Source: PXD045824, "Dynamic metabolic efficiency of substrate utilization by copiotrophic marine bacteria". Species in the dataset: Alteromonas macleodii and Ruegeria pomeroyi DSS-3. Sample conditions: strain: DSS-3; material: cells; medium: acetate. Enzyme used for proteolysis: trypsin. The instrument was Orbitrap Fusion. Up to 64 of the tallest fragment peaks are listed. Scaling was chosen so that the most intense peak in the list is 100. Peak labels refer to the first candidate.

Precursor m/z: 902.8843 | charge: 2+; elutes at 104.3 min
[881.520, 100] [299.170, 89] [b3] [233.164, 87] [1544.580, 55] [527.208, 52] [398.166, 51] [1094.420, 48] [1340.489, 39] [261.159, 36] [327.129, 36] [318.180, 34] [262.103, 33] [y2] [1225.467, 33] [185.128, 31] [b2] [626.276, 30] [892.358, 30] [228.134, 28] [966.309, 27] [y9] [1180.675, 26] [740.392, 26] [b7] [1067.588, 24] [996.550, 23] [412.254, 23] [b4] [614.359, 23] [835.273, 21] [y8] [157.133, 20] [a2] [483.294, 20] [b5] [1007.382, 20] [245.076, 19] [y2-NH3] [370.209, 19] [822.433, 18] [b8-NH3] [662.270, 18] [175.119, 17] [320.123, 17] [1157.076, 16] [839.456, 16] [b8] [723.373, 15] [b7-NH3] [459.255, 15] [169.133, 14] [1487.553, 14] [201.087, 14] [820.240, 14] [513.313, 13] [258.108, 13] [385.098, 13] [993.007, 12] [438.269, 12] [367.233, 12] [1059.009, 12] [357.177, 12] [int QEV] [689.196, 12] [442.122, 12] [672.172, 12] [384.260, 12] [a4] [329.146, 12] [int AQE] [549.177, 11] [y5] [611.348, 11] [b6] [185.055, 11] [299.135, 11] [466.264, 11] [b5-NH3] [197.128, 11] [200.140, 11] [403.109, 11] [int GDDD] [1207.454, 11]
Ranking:
- ALNLAQEVMGDNGDDDQ (99%)
Elemental formula: C71H113N21O32S
Theoretical neutral mass: 1803.7581 Da
Mass error: -2.3 ppm
Matched intensity: 28%
Bonds covered: 10 of 16
Protein's organism: Ruegeria pomeroyi
Order not shown by the fragments: A1-L2, G10-N12, G13-D15, D16-Q17
Likely co-fragmented peptide: FLGFDMSDTEGRDAED (2+), giving b2 261.159, b3 318.180, y6 662.270, y8 892.358, y9 1007.382, y10 1094.420, y11 1225.467, y12 1340.489, y13 1487.553, y14 1544.580